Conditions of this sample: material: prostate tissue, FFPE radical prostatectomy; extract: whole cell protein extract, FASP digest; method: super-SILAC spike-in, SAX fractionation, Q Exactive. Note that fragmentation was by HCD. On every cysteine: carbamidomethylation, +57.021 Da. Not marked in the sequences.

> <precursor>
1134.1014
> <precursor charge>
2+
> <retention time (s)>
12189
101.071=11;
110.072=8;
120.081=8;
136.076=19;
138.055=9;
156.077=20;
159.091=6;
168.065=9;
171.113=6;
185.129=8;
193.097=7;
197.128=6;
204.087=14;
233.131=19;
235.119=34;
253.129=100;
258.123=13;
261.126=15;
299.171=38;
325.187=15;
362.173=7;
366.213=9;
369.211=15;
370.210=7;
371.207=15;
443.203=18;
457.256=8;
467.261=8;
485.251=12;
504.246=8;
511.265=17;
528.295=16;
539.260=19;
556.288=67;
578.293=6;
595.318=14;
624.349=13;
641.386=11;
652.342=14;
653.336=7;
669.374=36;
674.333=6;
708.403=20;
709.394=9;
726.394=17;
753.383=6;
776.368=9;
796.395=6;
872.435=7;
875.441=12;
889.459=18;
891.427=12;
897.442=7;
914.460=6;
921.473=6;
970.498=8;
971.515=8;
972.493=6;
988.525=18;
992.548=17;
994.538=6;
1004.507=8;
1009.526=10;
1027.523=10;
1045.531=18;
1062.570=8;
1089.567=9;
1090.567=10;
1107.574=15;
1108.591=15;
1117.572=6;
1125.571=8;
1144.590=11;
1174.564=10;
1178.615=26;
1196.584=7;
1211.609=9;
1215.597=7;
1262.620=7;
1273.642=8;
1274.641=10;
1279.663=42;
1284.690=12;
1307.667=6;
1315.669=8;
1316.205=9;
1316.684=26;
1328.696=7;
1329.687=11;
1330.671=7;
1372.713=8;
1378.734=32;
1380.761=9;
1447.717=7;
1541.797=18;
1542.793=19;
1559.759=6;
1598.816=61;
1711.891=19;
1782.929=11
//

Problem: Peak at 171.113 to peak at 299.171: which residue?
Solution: The separation is 128.058, consistent with glutamine (Q) at residue mass 128.059.

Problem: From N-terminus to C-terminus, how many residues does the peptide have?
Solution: Residues: 21.

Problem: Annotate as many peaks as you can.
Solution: 156.08 y1; 253.13 y2; 366.21 y3; 467.26 y4; 595.32 y5; 708.40 y6; 992.55 y9; 1107.57 y10; 1178.62 y11; 1279.66 y12; 1378.73 y13; 1541.80 y14; 1598.82 y15; 1711.89 y16; 1782.93 y17; 171.11 b2; 299.17 b3; 485.25 b4; 556.29 b5; 669.37 b6; 726.39 b7; 889.46 b8; 988.53 b9; 1089.57 b10; 235.12 y2-18; 578.29 y5-17; 539.26 b5-17; 652.34 b6-17; 872.44 b8-17; 457.26 a4; 528.30 a5; 1125.57 p-17(2+); 185.13 internal-AI; 258.12 internal-WA; 371.21 internal-WAI; 443.20 internal-GQWA; 101.07 Imm-Q; 110.07 Imm-H; 136.08 Imm-Y; 159.09 Imm-W; 1090.57 b10 isotope; 1542.79 y14 isotope

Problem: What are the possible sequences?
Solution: LGQWAIGYVTADGNILQTIPH
Chance of being right: 99%
Alternative assignments: nothing close

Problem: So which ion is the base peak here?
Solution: mz=253.129; ion=y2; description=the last 2 residues (PH), charge 1+

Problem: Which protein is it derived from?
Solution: E3 ubiquitin-protein ligase CBL (CBL, P22681), residues 300 to 320.

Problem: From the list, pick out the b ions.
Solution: b2, b3, b4, b5, b6, b7, b8, b9 and b10.

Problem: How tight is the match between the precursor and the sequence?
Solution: Theoretical m/z 1134.0946; mass error +6.0 ppm.